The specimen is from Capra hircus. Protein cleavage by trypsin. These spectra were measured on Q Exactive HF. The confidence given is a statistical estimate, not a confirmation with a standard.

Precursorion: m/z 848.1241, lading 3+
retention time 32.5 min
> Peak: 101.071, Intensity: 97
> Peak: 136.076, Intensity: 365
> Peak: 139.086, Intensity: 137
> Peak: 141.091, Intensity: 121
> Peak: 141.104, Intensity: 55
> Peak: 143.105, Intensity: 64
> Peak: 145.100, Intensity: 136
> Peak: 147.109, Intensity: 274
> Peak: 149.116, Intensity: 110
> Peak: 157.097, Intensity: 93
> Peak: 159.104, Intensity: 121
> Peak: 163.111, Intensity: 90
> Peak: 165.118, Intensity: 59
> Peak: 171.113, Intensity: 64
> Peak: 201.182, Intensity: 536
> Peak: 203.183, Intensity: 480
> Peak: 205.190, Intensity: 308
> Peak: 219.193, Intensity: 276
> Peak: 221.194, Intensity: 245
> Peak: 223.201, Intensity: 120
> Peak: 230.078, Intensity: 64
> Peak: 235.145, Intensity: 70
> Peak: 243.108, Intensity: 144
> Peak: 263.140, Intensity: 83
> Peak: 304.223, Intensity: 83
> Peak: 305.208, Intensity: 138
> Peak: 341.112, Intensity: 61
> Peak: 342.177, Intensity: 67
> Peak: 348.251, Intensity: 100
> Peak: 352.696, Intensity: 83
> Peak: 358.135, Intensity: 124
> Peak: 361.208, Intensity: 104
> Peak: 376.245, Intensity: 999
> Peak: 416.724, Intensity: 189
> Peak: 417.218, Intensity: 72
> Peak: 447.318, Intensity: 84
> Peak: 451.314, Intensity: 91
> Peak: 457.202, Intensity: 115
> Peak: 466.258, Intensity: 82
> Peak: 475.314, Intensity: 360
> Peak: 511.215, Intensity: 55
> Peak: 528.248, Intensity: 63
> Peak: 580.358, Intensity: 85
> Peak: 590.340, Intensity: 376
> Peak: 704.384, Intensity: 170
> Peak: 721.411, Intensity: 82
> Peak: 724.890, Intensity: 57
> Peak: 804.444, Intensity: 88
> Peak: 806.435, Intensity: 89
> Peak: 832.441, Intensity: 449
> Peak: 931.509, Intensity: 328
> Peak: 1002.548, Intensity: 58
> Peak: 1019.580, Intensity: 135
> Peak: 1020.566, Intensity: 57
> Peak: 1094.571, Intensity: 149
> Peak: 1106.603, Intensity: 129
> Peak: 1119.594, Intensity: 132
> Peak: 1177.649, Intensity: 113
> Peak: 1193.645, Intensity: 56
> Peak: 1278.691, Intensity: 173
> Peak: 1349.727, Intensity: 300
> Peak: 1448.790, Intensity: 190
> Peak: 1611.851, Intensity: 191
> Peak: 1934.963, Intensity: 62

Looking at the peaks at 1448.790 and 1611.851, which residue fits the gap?
The two peaks differ by 163.061; this matches tyrosine (Y), residue mass 163.063.

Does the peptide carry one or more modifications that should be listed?
Yes. Present: an iTRAQ 8-plex tag on the N-terminus and an iTRAQ 8-plex tag on K18.

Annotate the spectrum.
451.314: y1, 580.358: y2, 1019.580: y6, 1106.603: y7, 1177.649: y8, 1278.691: y9, 1349.727: y10, 1448.790: y11, 724.890: y11^2, 1611.851: y12, 806.435: y12^2, 376.245: b1, 475.314: b2, 590.340: b3, 704.384: b4, 832.441: b5, 931.509: b6, 1094.571: b7, 1193.645: b8, 1002.548: y6-NH3, 348.251: a1, 447.318: a2, 804.444: a5, 171.113: int. VA, 230.078: int. DN, 243.108: int. NQ, 263.140: int. VY, 342.177: int. NQV, 358.135: int. DNQ, 457.202: int. VDNQ, 101.071: imm Q, 136.076: imm Y

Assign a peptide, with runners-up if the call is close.
#1 [+304.2054]-AVDNQVYVATASPARDEK[+304.2054] - 99%

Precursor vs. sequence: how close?
That is an error of -5.6 ppm, since the calculated m/z is 848.1289.

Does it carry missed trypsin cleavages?
1 skipped, after R15.

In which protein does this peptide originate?
Omega-amidase NIT2 (NIT2, A0A8C2N790), residues 219 to 236.